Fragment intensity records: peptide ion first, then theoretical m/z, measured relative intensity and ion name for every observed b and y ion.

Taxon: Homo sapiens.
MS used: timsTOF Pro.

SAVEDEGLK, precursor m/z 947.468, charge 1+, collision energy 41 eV
317.218 ... 45.83 "y3"
446.261 ... 86.67 "y4"
502.214 ... 100.00 "b5"
631.257 ... 85.84 "b6"
688.278 ... 70.02 "b7"
690.330 ... 47.51 "y6"
860.436 ... 76.66 "y8"

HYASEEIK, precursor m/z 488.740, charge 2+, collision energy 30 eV
260.197 ... 85.25 "y2"
301.130 ... 100.00 "b2"
372.167 ... 67.29 "b3"
389.239 ... 51.27 "y3"
459.199 ... 56.40 "b4"
588.241 ... 41.02 "b5"
605.314 ... 55.76 "y5"
676.351 ... 21.15 "y6"
717.284 ... 51.90 "b6"
830.368 ... 14.10 "b7"
839.415 ... 25.63 "y7"

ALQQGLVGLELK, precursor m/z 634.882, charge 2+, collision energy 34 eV
260.197 ... 67.72 "y2"
313.187 ... 57.76 "b3"
389.239 ... 37.26 "y3"
498.267 ... 29.20 "b5"
502.324 ... 39.14 "y4"
559.345 ... 61.47 "y5"
611.351 ... 52.78 "b6"
658.413 ... 53.42 "y6"
771.497 ... 28.56 "y7"
828.519 ... 86.33 "y8"
956.578 ... 100.00 "y9"
1084.636 ... 55.27 "y10"

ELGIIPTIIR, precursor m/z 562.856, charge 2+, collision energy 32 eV
288.203 ... 40.09 "y2"
300.155 ... 50.68 "b3"
413.239 ... 37.01 "b4"
502.335 ... 29.08 "y4"
599.388 ... 100.00 "y5"
712.472 ... 51.56 "y6"
825.556 ... 40.09 "y7"
882.577 ... 58.59 "y8"

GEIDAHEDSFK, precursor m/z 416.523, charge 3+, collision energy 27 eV
294.181 ... 55.57 "y2"
300.155 ... 87.60 "b3"
381.213 ... 47.07 "y3"
381.674 ... 86.28 "y6(2+)"
417.193 ... 96.09 "y7(2+)"
474.707 ... 100.00 "y8(2+)"
496.240 ... 56.88 "y4"
531.249 ... 83.01 "y9(2+)"
625.283 ... 43.80 "y5"
762.342 ... 83.01 "y6"
833.379 ... 29.42 "y7"
948.406 ... 37.26 "y8"